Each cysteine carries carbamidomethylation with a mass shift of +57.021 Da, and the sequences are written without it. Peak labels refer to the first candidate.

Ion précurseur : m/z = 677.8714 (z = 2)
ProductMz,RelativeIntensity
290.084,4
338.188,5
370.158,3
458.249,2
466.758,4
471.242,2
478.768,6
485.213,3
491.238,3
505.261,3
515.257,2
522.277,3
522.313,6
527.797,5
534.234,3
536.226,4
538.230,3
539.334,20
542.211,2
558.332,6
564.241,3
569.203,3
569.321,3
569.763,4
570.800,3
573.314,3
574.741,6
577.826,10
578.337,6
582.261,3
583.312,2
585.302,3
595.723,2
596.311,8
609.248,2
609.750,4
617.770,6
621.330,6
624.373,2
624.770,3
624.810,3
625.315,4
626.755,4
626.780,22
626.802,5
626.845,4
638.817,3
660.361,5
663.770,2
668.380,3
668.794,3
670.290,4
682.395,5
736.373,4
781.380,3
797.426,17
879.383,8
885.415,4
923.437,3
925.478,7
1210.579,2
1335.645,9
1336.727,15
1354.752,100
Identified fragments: 539.334 (y5) | 668.380 (y6 +E) | 797.426 (y7 +E) | 925.478 (y8 +Q) | 577.826 (y10++ +TK) | 621.330 (y11++ +S) | 558.332 (b5) | 522.313 (y5-NH3) | 1354.752 (precursor)
Candidate peptides: {"LSTKQEEPPVAR": "highly likely, 85%"}
Mods: none | Formula: C58H99N17O20 | Calculated mass: 1353.7252 Da | Precursor error: +2.2 ppm | Intensity explained: 42% | Bond coverage: 6 of 11 | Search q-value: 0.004 | Neutral mass: 1353.728 Da | Specificity: one end was not made by the enzyme

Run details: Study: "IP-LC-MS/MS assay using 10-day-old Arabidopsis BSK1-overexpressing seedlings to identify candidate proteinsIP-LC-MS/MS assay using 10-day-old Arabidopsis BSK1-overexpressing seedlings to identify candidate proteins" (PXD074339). Origin (species): Arabidopsis thaliana. Conditions of this sample: material: seedlings; time: 10 days; extract: anti-GFP immunoprecipitation. Digested with trypsin. The fragmentation method was CID, and the measurements were made on timsTOF Pro.